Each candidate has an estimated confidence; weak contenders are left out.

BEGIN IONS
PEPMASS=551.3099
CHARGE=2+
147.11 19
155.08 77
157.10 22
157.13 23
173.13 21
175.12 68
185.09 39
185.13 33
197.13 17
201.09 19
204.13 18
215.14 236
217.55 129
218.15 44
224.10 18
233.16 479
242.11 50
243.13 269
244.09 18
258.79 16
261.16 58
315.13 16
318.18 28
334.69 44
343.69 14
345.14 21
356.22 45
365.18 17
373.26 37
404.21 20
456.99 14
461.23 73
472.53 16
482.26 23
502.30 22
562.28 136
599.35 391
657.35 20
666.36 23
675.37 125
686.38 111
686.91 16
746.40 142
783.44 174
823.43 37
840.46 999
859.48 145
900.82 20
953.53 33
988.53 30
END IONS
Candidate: LELALTGGEAK
Confidence: 99%
Lower-ranked matches: none
Molecular formula: C48H84N12O17
Calculated monoisotopic mass: 1100.6077 Da
Precursor error: -2.3 ppm
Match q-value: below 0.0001
Protein: A-kinase anchor protein 1, mitochondrial (AKAP1, Q92667)
Taxon: Homo sapiens
Order taken from the database: G8-E9
Interpreted peaks: y1 at 147.11, a2 at 215.14, y2 at 218.15, b2 at 243.13, int GGE at 244.09, int GGEA at 315.13, int TGGE at 345.14, b3 at 356.22, y4 at 404.21, y5 at 461.23, y6 at 562.28, y7-H2O at 657.35, y7 at 675.37, y8 at 746.40, y9 at 859.48, y10 at 988.53
Probable co-eluting peptide: FIGPSPEVVR (2+), giving y1 at 175.12, b2 at 261.16, b3 at 318.18, y3 at 373.26, y4 at 502.30, y5 at 599.35, y6 at 686.38, y7 at 783.44, y8 at 840.46

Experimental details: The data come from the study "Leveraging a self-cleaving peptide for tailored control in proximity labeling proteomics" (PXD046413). Sample: Homo sapiens. Sample conditions: material: cells; extract: streptavidin pull-down of biotinylated proteins. The proteins had been digested by trypsin. Mass spectrometer used: Q Exactive HF. Fragment peaks have been charge-reduced to 1+ wherever their charge could be determined.